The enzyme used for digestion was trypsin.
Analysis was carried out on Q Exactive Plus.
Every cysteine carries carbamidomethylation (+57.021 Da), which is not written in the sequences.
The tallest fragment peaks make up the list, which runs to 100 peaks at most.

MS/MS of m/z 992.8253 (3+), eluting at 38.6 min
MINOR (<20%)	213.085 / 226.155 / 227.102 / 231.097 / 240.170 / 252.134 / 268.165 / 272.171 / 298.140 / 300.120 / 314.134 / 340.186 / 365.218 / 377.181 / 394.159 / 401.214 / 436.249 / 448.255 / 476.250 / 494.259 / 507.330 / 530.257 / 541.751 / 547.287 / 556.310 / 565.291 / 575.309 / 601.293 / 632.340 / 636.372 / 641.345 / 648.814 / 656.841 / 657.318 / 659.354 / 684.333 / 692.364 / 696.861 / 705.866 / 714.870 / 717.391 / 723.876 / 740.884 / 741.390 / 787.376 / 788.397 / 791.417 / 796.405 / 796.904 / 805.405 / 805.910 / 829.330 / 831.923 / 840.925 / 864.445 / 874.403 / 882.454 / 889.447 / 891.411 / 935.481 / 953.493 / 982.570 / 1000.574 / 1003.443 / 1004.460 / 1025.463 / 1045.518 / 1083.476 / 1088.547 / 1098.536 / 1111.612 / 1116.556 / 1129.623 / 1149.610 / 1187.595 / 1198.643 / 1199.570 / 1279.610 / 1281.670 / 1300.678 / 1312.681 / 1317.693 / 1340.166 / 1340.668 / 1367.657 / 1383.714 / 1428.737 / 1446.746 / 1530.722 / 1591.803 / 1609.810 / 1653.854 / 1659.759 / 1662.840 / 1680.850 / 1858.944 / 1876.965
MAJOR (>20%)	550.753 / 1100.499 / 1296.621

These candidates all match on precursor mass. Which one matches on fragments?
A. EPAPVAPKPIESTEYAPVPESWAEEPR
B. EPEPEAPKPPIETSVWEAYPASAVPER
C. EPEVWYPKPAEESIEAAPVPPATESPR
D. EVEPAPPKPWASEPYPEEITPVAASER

The peptide is EPAPVAPKPIESTEYAPVPESWAEEPR (A). Looking at matched b and y ions, we get 32 for A, 4 for B, 3 for C and 1 for D.

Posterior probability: 0.99
Peak identities: 1296.621 = y11 | 1100.499 = y9 | 550.753 = y9++ | 476.250 = b5-H2O | 272.171 = y2 | 1367.657 = y12 | 1680.850 = b16 | 547.287 = b6-H2O | 874.403 = y7 | 1428.737 = b14-H2O | 1530.722 = y13 | 1199.570 = y10 | 601.293 = y5 | 227.102 = b2 | 268.165 = APV internal | 648.814 = y11++ | 805.910 = b15++ isotope | 723.876 = b14++ | 1662.840 = b16-H2O | 787.376 = y6 | 1609.810 = b15 | 684.333 = y12++ | 840.925 = b16++ | 401.214 = y3 | 1446.746 = b14 | 1340.668 = y24++ isotope | 1876.965 = b18 | 1111.612 = b11-H2O | 1003.443 = y8 | 805.405 = b15++ | 556.310 = b11-H2O++ | 530.257 = y4 | 714.870 = b14-H2O++ | 226.155 = PK internal | 494.259 = b5 | 340.186 = PIE internal | 298.140 = b3 | 982.570 = b10-H2O | 314.134 = PES internal | 1198.643 = b12-H2O | 541.751 = y9-H2O++ | 796.904 = b15-H2O++ isotope | 1000.574 = b10 | 1340.166 = y24++ | 831.923 = b16-H2O++ | 1129.623 = b11 | 889.447 = b17++ | 1858.944 = b18-H2O | 1317.693 = b13 | 796.405 = b15-H2O++ | 1659.759 = y14 | 1591.803 = b15-H2O | 365.218 = PAPV internal | 1083.476 = y9-NH3 | 377.181 = b4-H2O | 231.097 = TE internal | 394.159 = TEY internal | 1300.678 = b13-NH3 | 213.085 = TE-H2O internal | 659.354 = b13++